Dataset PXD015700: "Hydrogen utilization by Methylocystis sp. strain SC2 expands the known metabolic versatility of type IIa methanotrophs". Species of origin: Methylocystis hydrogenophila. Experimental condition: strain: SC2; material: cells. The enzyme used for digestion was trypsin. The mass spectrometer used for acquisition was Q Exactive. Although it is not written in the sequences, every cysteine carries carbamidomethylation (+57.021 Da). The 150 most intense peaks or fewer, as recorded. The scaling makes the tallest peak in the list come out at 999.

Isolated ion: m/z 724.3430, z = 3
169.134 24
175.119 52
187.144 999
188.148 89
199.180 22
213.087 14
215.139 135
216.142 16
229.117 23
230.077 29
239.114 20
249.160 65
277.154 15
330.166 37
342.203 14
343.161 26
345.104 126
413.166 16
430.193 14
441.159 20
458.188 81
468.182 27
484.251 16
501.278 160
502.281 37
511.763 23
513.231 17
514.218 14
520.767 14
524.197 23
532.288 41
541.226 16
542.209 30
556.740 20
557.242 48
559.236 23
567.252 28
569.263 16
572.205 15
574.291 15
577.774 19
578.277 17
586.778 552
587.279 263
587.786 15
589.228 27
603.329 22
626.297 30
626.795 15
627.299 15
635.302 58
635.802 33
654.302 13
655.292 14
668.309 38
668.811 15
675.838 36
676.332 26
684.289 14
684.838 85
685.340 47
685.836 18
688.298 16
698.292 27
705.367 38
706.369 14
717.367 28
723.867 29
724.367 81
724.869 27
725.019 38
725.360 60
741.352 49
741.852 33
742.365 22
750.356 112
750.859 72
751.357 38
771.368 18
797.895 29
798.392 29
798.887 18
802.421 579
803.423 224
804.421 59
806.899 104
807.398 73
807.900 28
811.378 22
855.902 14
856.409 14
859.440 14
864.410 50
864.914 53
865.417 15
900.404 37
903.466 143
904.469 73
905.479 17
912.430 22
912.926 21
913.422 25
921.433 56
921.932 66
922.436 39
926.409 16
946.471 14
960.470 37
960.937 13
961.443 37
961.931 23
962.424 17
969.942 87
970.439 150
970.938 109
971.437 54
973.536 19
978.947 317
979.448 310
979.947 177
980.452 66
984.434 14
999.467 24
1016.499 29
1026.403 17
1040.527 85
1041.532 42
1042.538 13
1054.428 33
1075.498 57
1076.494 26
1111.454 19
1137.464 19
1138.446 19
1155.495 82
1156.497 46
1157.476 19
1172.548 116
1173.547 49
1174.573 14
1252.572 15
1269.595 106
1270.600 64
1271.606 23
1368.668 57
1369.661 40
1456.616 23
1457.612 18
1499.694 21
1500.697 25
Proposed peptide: TIDNDLMVNDHTPGFPSAAR
Assignment confidence: near certain, 99%
Calculated monoisotopic mass: 2170.0113 Da
Precursor error: -1.9 ppm
Cleavages seen: 13 of 19
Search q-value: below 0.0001
Precursor neutral mass: 2170.007 Da
Order not shown by the fragments: T1-I2, N9-D10, G14-F15, P16-A19
Peak assignments:
187.144: a2
802.421: y8
978.947: y18++
979.448: y18++ M+1
803.423: y8 M+1
979.947: y18++ M+2
501.278: y5
970.439: y18-NH3++
903.466: y9
215.139: b2
345.104: internal DND
750.356: y14++
970.938: y18-NH3++ M+1
1269.595: y12
806.899: y15++
188.148: a2 M+1
969.942: y18-H2O++
1040.527: y10
684.838: y13++
458.188: internal IDND
807.398: y15++ M+1
904.469: y9 M+1
750.859: y14++ M+1
921.932: y17++ M+1
980.452: y18++ M+3
1270.600: y12 M+1
804.421: y8 M+2
635.302: y12++
1368.668: y13
921.433: y17++
971.437: y18-NH3++ M+2
864.914: y16++ M+1
175.119: y1
864.410: y16++
741.352: y14-H2O++
685.340: y13++ M+1
1041.532: y10 M+1
1369.661: y13 M+1
922.436: y17++ M+2
751.357: y14++ M+2
705.367: y7
502.281: y5 M+1
330.166: b3
675.838: y13-H2O++
741.852: y14-H2O++ M+1
635.802: y12++ M+1
542.209: b5-NH3
626.297: y12-H2O++
797.895: y15-H2O++
798.392: y15-H2O++ M+1
230.077: internal DN
807.900: y15++ M+2
468.182: internal NDHT
343.161: internal IDN
913.422: y17-H2O++ M+2
1500.697: y14 M+1
511.763: y10-H2O++
559.236: b5
1271.606: y12 M+2
229.117: internal ID
912.430: y17-H2O++
1499.694: y14
912.926: y17-H2O++ M+1
239.114: internal HT
685.836: y13++ M+2
798.887: y15-H2O++ M+2
905.479: y9 M+2
541.226: b5-H2O
216.142: b2 M+1
484.251: y5-NH3
627.299: y12-H2O++ M+2
865.417: y16++ M+2
626.795: y12-H2O++ M+1
1252.572: y12-NH3
706.369: y7 M+1
856.409: y16-NH3++ M+1
520.767: y10++
655.292: b6-NH3
855.902: y16-NH3++
1042.538: y10 M+2